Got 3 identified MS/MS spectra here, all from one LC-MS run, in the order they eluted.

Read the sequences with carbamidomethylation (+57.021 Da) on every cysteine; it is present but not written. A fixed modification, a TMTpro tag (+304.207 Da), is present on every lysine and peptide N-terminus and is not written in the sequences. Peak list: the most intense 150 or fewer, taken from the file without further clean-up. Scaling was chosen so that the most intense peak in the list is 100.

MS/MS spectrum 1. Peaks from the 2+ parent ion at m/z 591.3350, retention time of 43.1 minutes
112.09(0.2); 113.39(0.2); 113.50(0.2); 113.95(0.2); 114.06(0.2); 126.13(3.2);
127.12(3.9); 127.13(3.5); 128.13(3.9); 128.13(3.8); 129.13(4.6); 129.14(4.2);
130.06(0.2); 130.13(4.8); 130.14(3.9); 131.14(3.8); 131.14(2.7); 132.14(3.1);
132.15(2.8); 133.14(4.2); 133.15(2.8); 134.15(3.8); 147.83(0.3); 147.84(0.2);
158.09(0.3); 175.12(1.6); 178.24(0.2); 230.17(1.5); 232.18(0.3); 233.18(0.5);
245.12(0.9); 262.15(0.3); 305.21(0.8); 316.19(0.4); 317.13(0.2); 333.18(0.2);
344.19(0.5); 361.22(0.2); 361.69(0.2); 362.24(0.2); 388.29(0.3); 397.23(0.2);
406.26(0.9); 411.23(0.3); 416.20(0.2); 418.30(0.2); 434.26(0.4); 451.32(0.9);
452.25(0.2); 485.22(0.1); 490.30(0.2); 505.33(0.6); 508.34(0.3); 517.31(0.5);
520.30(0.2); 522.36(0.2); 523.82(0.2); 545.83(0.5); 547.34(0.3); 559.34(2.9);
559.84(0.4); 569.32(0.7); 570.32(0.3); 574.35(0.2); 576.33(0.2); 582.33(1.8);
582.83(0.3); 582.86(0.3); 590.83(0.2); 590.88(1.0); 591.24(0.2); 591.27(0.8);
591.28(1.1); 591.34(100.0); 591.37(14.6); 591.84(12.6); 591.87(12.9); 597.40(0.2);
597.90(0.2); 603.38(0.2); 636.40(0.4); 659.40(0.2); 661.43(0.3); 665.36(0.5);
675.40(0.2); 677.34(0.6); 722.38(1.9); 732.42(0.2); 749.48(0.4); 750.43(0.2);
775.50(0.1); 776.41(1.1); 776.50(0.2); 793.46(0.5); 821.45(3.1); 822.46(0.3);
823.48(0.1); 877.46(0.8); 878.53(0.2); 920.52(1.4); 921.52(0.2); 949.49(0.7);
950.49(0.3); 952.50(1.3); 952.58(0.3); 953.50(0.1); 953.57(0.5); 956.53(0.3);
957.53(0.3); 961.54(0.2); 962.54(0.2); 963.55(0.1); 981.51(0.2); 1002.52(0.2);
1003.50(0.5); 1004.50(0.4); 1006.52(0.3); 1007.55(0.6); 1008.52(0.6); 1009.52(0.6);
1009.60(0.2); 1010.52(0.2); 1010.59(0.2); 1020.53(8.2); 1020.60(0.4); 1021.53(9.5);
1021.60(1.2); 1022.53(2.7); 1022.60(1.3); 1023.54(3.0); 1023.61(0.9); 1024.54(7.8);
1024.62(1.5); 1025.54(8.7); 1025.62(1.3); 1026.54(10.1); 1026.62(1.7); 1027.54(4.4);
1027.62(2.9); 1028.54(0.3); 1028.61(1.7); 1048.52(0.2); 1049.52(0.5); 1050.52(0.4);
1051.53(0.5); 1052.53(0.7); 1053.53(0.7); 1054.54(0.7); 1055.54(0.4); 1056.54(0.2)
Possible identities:
1. TVCGVVSR [0.99]
Ions assigned:
112.09 → imm(R-NH3)
126.13 → tag reporter
127.12 → tag reporter
127.13 → tag reporter
128.13 → tag reporter
128.13 → tag reporter
129.13 → tag reporter
129.14 → tag reporter
130.13 → tag reporter
130.14 → tag reporter
131.14 → tag reporter
131.14 → tag reporter
132.14 → tag reporter
132.15 → tag reporter
133.14 → tag reporter
133.15 → tag reporter
134.15 → tag reporter
158.09 → y(1)-NH3
175.12 → y(1)
245.12 → y(2)-NH3
262.15 → y(2)
305.21 → whole tag
344.19 → y(3)-NH3
361.22 → y(3)
406.26 → b(1)
505.33 → b(2)
517.31 → y(5)
582.33 → precursor-H2O(2+)
582.83 → precursor-H2O(2+)+i
591.34 → precursor(2+)
591.84 → precursor(2+)+i
665.36 → b(3)
677.34 → y(6)
722.38 → b(4)
776.41 → y(7)
793.46 → a(5)
821.45 → b(5)
822.46 → b(5)+i
920.52 → b(6)
921.52 → b(6)+i
1007.55 → b(7)

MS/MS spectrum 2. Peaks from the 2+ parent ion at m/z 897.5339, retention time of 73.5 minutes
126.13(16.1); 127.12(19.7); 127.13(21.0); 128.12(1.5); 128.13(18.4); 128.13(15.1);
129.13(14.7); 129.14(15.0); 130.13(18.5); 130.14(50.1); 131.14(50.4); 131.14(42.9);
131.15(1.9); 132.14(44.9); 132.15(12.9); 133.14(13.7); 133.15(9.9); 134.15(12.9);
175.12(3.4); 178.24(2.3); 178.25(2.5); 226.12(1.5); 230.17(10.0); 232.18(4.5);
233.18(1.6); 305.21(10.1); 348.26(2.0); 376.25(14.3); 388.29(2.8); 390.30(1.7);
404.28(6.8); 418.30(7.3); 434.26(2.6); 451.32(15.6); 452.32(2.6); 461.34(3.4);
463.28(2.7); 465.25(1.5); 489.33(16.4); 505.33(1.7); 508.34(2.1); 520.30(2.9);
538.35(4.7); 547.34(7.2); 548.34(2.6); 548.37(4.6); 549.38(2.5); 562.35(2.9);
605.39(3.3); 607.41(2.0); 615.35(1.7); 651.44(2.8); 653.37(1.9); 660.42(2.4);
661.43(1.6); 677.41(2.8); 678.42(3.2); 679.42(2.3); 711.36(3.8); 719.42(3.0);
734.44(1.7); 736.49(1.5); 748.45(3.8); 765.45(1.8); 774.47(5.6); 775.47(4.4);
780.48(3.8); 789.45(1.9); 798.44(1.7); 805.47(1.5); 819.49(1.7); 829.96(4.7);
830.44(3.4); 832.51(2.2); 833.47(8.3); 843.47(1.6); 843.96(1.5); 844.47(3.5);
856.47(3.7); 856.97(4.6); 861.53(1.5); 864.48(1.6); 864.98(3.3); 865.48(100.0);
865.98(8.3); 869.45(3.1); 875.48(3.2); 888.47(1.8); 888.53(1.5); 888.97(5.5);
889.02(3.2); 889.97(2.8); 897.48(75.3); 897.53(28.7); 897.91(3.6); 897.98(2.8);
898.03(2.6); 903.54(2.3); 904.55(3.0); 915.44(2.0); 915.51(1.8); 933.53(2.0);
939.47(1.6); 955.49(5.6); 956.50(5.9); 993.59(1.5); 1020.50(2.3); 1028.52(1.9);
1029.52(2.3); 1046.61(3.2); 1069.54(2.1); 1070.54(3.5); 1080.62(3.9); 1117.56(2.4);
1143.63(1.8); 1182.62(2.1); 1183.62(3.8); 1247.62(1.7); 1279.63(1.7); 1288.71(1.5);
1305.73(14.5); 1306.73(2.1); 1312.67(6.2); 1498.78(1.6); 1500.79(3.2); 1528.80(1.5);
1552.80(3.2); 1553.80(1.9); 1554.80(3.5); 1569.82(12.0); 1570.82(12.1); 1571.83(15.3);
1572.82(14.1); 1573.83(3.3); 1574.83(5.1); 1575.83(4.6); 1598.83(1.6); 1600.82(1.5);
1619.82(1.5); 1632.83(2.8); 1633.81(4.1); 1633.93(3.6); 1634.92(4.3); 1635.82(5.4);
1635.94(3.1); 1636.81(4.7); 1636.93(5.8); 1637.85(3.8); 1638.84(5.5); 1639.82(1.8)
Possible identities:
1. SQTLAQLPAEK [0.90]
Ions assigned:
126.13 → tag reporter
127.12 → tag reporter
127.13 → tag reporter
128.12 → tag reporter
128.13 → tag reporter
128.13 → tag reporter
129.13 → tag reporter
129.14 → tag reporter
130.13 → tag reporter
130.14 → tag reporter
131.14 → tag reporter
131.14 → tag reporter
131.15 → tag reporter
132.14 → tag reporter
132.15 → tag reporter
133.14 → tag reporter
133.15 → tag reporter
134.15 → tag reporter
305.21 → whole tag
451.32 → y(1)
452.32 → y(1)+i
520.30 → b(2)
562.35 → y(2)-H2O
734.44 → b(4)
748.45 → y(4)
805.47 → b(5)
861.53 → y(5)
888.53 → precursor-H2O(2+)
889.02 → precursor-NH3(2+)
897.53 → precursor(2+)
898.03 → precursor(2+)+i
915.51 → b(6)-H2O
933.53 → b(6)
1046.61 → b(7)

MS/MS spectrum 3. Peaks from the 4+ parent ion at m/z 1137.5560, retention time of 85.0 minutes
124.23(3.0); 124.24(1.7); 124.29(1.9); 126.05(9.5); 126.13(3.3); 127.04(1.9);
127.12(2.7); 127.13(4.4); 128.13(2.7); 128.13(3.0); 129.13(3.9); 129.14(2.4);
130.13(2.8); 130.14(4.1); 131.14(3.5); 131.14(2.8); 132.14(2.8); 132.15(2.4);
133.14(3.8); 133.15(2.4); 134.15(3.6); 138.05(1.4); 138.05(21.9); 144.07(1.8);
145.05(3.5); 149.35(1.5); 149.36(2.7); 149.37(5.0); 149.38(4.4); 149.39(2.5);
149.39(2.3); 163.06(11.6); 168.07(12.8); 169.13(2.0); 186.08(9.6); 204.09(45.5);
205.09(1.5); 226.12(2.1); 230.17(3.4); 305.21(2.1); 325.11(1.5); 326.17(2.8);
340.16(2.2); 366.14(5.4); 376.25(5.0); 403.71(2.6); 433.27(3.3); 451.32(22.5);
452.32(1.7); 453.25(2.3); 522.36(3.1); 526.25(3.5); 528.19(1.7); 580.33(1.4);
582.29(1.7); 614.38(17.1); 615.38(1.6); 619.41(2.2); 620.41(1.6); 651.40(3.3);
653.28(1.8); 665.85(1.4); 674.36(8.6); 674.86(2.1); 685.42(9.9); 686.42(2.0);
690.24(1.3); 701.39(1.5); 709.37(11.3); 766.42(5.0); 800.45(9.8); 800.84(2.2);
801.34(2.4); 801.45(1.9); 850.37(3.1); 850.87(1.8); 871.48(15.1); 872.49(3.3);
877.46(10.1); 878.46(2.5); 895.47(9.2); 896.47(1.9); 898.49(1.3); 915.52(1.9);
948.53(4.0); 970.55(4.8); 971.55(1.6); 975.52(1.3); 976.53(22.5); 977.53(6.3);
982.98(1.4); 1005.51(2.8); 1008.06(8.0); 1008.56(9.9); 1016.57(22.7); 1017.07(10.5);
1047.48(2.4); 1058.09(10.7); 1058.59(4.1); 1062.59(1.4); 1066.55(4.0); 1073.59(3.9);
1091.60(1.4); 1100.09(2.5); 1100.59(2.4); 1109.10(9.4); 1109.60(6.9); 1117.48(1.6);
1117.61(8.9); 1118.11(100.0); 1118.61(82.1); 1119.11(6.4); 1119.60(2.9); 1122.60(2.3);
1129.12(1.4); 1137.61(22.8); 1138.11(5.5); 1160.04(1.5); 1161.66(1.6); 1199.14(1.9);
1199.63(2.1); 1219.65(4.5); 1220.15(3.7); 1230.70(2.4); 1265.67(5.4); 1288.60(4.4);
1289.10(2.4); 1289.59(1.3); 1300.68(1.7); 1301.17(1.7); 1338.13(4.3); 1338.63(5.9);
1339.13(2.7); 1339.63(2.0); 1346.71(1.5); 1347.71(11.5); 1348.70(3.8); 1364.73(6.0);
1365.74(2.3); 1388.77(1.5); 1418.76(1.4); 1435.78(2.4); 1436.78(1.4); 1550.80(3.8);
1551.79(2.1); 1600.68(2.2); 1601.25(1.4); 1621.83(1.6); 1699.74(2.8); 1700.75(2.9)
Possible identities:
1. STSEPAVPPEEAEPHTEPEEQVPVEAEPQNIEDEAK [0.90]
Ions assigned:
126.13 → tag reporter
127.12 → tag reporter
127.13 → tag reporter
128.13 → tag reporter
128.13 → tag reporter
129.13 → tag reporter
129.14 → tag reporter
130.13 → tag reporter
130.14 → tag reporter
131.14 → tag reporter
131.14 → tag reporter
132.14 → tag reporter
132.15 → tag reporter
133.14 → tag reporter
133.15 → tag reporter
134.15 → tag reporter
305.21 → whole tag
326.17 → PVE internal
340.16 → PQN internal
451.32 → y(1)
452.32 → y(1)+i
453.25 → PQNI internal
522.36 → y(2)
526.25 → PVEAE internal
580.33 → b(3)
582.29 → PQNIE internal
651.40 → y(3)
653.28 → PPEEAE internal
665.85 → y(9)-NH3(2+)
674.36 → y(9)(2+)
674.86 → y(9)(2+)+i
709.37 → b(4)
766.42 → y(4)
877.46 → b(6)
878.46 → b(6)+i
895.47 → y(5)
896.47 → y(5)+i
948.53 → a(7)
976.53 → b(7)
977.53 → b(7)+i
1073.59 → b(8)
1122.60 → y(7)
1160.04 → b(19)(2+)
1288.60 → b(21)(2+)
1289.10 → b(21)(2+)+i
1289.59 → b(21)(2+)+2i
1338.13 → b(22)(2+)
1338.63 → b(22)(2+)+i
1339.13 → b(22)(2+)+2i
1339.63 → b(22)(2+)+3i
1347.71 → y(9)
1348.70 → y(9)+i

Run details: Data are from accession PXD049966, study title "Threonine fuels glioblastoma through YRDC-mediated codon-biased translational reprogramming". The origin of the sample is Homo sapiens. The study asks how threonine and the tRNA t6A-modifying enzyme YRDC support elevated translation in glioblastoma stem cells. Proteomes of patient-derived glioblastoma stem cells grown in control or threonine-altered medium were compared using multiplexed TMTpro labelling. Enzymatic digestion was performed using trypsin. Recorded with HCD fragmentation (instrument: Orbitrap Fusion Lumos).